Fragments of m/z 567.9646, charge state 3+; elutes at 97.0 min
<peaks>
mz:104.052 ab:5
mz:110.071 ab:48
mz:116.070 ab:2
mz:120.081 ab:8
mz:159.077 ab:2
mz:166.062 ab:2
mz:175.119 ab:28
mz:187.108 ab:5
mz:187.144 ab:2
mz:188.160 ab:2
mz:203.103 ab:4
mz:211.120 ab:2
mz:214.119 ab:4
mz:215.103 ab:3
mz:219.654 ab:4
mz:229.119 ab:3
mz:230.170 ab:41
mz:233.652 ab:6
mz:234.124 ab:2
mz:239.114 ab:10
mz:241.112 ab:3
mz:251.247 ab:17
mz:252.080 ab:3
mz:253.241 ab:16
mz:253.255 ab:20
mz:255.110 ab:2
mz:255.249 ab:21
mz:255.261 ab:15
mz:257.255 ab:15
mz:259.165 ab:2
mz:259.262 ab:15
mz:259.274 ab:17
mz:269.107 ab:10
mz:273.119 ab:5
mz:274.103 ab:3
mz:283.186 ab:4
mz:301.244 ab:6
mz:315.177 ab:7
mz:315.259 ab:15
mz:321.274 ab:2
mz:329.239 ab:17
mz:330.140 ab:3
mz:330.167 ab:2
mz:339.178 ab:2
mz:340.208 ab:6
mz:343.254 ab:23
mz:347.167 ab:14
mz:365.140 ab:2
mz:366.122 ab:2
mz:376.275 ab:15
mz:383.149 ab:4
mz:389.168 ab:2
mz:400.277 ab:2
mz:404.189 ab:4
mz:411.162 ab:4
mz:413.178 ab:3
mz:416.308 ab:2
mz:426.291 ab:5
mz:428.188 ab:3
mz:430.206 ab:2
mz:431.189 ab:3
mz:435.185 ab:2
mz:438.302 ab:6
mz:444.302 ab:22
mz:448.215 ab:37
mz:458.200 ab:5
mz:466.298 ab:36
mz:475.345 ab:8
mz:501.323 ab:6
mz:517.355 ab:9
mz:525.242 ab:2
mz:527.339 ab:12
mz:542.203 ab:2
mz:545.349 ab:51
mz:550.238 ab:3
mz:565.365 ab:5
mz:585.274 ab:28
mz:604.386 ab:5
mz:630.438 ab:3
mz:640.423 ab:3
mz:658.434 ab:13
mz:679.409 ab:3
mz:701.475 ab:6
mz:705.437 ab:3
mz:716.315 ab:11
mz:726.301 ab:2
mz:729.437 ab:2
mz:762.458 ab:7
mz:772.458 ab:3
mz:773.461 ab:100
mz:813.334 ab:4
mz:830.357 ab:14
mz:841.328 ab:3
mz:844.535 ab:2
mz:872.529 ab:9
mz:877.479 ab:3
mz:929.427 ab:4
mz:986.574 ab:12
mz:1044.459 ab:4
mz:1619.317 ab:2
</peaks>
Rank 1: [+229.1629]-ITTLDVNMHTGDR, firm
Calculated monoisotopic mass: 1700.8719 Da
Precursor mass error: +0.1 ppm
Matched intensity: 62%
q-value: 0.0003
Neutral mass: 1700.872 Da
Peak annotations: 104.052: M immonium | 110.071: H immonium | 159.077: internal TG | 175.119: y1+ | 187.108: internal DV-CO | 203.103: internal TT | 211.120: internal HT-CO | 214.119: internal VN | 215.103: internal DV | 229.119: internal LD | 230.170: cleaved tag | 239.114: internal HT | 241.112: internal MH-CO | 269.107: internal MH | 273.119: y2-NH3+ | 274.103: internal TGD | 315.259: a1+ | 330.140: y3-NH3+ | 330.167: internal TLD | 343.254: b1+ | 347.167: y3+ | 383.149: internal NMH | 411.162: internal HTGD | 416.308: a2+ | 426.291: b2-H2O+ | 430.206: y4-H2O+ | 431.189: y4-NH3+ | 444.302: b2+ | 448.215: y4+ | 517.355: a3+ | 527.339: b3-H2O+ | 545.349: b3+ | 585.274: y5+ | 630.438: a4+ | 640.423: b4-H2O+ | 658.434: b4+ | 716.315: y6+ | 773.461: b5+ | 813.334: y7-NH3+ | 830.357: y7+ | 844.535: a6+ | 872.529: b6+ | 929.427: y8+ | 986.574: b7+ | 1044.459: y9+

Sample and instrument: Biological source: Mytilus galloprovincialis. Proteolysis was carried out with trypsin. These spectra were measured on LTQ Orbitrap Elite.